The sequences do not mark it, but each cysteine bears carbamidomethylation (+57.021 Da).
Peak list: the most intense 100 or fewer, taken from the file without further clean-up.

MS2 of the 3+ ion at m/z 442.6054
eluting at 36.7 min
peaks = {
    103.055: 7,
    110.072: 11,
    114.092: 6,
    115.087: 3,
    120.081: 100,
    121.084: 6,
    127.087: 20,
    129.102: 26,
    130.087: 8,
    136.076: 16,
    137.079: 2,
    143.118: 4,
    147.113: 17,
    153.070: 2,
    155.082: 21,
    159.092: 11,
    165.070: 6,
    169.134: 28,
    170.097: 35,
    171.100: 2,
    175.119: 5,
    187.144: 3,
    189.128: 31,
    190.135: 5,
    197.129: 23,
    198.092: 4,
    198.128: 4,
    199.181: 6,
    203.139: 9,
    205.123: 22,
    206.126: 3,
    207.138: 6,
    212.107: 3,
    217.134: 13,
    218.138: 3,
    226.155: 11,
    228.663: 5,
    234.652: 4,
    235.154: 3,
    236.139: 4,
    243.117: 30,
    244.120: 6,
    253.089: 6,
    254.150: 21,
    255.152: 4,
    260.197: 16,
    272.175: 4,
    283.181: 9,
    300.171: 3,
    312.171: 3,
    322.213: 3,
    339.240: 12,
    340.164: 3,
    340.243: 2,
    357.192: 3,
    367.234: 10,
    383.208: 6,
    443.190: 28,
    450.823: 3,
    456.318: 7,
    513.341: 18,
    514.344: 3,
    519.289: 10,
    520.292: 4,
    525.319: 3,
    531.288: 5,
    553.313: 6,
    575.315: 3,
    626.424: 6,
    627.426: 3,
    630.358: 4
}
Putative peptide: PVWLGFLGPVIK 0.99
Mods: none | Calculated mass: 1324.7907 Da | Mass error: +2.7 ppm | Matched intensity: 45% | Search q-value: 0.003 | From protein: Ceruloplasmin (CP, F6PQ46) | Observed mass: 1324.794 Da
Marked peaks: imm F (120.081) | imm F iso1 (121.084) | y1-18 (129.102) | y1-17 (130.087) | y1 (147.113) | imm W (159.092) | a2 (169.134) | b2 (197.129) | y4(2+) (228.663) | internal GPV (254.150) | internal GPV iso1 (255.152) | y2 (260.197) | internal WLG (357.192) | internal LGPV (367.234) | b3 (383.208) | y4 (456.318) | y5 (513.341) | y5 iso1 (514.344) | a5 (525.319) | b5 (553.313) | y6 (626.424) | y6 iso1 (627.426)

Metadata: The sample was sourced from Equus caballus. The sample: material: synovial fluid; extract: ProteoMiner depleted. For digestion, trypsin was used. Instrument of acquisition: Q Exactive.